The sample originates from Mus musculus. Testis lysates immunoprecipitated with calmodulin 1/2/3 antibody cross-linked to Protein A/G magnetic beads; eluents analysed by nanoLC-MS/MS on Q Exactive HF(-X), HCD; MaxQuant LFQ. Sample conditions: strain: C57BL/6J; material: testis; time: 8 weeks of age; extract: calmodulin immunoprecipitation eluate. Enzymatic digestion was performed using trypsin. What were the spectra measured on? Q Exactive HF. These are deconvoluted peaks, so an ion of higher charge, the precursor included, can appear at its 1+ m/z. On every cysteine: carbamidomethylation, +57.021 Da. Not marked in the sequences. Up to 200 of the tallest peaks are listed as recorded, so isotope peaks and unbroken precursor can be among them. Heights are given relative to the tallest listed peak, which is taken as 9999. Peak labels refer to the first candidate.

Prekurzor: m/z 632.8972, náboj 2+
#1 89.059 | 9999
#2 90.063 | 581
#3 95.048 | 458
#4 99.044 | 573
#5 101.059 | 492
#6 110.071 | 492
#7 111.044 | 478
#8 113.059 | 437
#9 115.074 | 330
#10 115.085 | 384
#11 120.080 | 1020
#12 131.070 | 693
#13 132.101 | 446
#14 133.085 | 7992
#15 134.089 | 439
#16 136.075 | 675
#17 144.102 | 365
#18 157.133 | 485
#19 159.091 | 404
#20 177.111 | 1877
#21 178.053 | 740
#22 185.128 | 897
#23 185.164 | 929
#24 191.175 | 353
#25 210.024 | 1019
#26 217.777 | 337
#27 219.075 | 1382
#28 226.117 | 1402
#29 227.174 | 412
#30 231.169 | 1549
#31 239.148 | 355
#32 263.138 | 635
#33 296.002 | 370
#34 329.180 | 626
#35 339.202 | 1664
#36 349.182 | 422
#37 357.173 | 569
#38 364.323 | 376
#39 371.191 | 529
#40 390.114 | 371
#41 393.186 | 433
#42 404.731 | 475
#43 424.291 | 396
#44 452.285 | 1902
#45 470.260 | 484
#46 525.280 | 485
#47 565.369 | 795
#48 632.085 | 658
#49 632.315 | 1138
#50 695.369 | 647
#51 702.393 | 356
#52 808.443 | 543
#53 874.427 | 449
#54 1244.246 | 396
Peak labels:
m/z 132.10: y1
m/z 157.13: a2
m/z 185.13: b2
m/z 231.17: y2
m/z 371.19: b4
m/z 470.26: b5
m/z 695.37: b7
Sequence: IAEGVPQLLIVL, 0.90
Calculated mass: 1263.7802 Da | Precursor error: -0.3 ppm | Bond coverage: 6 of 11 | From protein: Collagen alpha-3(VI) chain (Col6a3, E9PWQ3) | Position in protein: 1125-1136 | Protein's organism: Mus musculus | Observed mass: 1263.780 Da | Specificity: one end was not made by the enzyme | Order not shown by the fragments: I1-A2, E3-G4, P6-Q7